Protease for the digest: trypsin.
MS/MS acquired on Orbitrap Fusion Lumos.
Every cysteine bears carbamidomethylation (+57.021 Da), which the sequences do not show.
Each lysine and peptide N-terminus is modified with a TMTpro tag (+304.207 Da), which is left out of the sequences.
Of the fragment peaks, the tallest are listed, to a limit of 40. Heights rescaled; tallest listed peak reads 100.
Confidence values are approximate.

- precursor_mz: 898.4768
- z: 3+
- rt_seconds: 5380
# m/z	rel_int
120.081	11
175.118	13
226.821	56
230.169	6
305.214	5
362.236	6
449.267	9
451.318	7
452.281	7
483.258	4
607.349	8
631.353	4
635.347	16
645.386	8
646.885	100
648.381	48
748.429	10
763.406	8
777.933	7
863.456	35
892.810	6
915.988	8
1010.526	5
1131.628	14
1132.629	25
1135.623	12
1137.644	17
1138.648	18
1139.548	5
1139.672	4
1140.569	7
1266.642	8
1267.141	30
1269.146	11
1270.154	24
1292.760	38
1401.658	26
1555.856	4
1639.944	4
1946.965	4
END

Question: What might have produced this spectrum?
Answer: GSWLDFEFDPKDNLFVR
P(correct): 99%

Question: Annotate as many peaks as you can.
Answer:
120.081,immonium F
175.118,y1
305.214,intact tag
362.236,b1
449.267,b2
607.349,a3
631.353,y5-NH3
635.347,b3
645.386,int(DPK)
646.885,y8++
648.381,y5
748.429,b4
763.406,y6
777.933,y10++
863.456,b5
892.810,precursor-NH3+++
915.988,y12++
1010.526,b6
1292.760,y8
1401.658,b9

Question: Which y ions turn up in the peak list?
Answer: y1, y5, y6, y8, y10 and y12.

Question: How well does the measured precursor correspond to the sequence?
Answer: Using the theoretical m/z of 898.4788, one obtains an error of -2.2 ppm.

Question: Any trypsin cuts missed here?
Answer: 1, on the C-terminal side of K11.